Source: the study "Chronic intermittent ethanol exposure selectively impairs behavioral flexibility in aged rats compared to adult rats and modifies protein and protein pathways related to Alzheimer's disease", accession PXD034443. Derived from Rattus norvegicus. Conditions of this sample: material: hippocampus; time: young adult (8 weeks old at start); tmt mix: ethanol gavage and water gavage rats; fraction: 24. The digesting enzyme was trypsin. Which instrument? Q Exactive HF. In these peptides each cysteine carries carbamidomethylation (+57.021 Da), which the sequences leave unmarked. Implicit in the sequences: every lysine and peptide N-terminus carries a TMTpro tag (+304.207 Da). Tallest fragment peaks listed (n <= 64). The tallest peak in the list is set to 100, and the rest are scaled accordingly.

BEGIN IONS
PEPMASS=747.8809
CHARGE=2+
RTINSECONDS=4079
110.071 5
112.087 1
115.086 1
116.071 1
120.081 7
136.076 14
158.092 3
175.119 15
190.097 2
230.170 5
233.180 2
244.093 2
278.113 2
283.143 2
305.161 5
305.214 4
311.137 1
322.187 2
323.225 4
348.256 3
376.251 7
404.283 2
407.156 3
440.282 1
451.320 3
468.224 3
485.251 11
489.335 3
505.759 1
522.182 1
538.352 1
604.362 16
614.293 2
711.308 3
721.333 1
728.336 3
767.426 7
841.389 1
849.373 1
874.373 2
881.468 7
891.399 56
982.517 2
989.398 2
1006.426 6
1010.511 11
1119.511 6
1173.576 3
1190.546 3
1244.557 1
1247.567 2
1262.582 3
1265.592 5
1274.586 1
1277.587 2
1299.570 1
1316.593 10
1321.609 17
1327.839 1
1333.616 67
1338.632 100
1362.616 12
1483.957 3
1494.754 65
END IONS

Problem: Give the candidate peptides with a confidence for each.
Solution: ALDYNEYFR (secure)

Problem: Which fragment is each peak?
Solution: immonium R-NH3 112.087 | immonium F 120.081 | immonium Y 136.076 | y_1-NH3 158.092 | y_1 175.119 | y_2-NH3 305.161 | whole tag 305.214 | y_2 322.187 | a_1 348.256 | b_1 376.251 | internal-YNE 407.156 | y_3-NH3 468.224 | y_3 485.251 | b_2 489.335 | internal-DYNE 522.182 | b_3 604.362 | y_4 614.293 | y_5-NH3 711.308 | y_5 728.336 | b_4 767.426 | y_6-NH3 874.373 | b_5 881.468 | y_6 891.399 | a_6 982.517 | y_7-NH3 989.398 | y_7 1006.426 | b_6 1010.511 | y_8 1119.511 | b_7 1173.576 | parent 1494.754

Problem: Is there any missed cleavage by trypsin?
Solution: There are none.